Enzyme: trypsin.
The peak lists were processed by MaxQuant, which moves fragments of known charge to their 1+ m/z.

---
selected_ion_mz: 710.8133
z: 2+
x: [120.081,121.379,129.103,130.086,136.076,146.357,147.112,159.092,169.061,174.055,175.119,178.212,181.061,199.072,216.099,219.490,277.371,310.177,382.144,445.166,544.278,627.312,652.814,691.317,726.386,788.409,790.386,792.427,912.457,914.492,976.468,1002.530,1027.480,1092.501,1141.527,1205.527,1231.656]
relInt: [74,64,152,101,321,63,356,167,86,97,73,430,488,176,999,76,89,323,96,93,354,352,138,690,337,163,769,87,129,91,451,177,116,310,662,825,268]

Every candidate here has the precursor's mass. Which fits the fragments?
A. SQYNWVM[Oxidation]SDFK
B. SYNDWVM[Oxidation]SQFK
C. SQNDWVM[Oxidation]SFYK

Candidate C. Matching the b and y ions to the spectrum gives 3 for A, 1 for B and 9 for C.

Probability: 99%
Peaks accounted for:
imm(F) 120.081
y1-18 129.103
y1-17 130.086
imm(Y) 136.076
y1 147.112
imm(W) 159.092
b2-17 199.072
b2 216.099
y2 310.177
internal M[Oxidation]SF 382.144
b4 445.166
y4 544.278
y5-64 627.312
y5 691.317
y6-64 726.386
y6 790.386
y7 976.468
y9 1205.527